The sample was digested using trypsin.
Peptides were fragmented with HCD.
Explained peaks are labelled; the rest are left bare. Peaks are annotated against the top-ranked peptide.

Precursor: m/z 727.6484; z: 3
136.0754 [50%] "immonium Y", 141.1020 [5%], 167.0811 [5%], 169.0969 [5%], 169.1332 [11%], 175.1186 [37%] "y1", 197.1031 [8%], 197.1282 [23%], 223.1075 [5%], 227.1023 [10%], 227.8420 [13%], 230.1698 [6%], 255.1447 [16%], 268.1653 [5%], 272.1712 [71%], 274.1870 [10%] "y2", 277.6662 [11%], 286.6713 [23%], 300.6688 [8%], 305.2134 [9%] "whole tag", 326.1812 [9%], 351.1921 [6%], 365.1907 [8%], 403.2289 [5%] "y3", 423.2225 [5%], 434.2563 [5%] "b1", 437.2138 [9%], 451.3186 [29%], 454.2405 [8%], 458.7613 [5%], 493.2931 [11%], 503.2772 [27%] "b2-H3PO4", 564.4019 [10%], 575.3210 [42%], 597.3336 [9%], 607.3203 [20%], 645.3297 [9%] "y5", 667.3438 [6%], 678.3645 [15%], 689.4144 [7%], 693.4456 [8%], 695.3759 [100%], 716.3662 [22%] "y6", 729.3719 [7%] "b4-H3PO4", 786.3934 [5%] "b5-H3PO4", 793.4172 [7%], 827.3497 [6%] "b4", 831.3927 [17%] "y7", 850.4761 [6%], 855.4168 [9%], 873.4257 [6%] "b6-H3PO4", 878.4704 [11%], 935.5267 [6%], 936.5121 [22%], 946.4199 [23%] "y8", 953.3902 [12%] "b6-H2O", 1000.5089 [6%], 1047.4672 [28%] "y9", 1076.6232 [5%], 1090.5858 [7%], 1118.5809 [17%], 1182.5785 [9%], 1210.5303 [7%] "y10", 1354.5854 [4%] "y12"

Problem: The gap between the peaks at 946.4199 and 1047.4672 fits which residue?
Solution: The step is 101.0473; threonine (T) has residue mass 101.0477 and matches it.

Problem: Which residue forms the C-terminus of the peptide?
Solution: Arginine, symbol R.

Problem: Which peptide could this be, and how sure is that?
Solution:
1) [TMTpro]-ES[Phospho]PEGSYTDDANQEVR (prob. 99%)

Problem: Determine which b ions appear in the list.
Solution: b1 and b4.

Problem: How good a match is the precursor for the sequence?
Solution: Computed m/z 727.6483, giving +0.1 ppm error.

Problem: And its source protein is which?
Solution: Formin-binding protein 1-like (FNBP1L, Q5T0N5), residues 500 to 515.

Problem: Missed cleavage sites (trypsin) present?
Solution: Zero missed sites.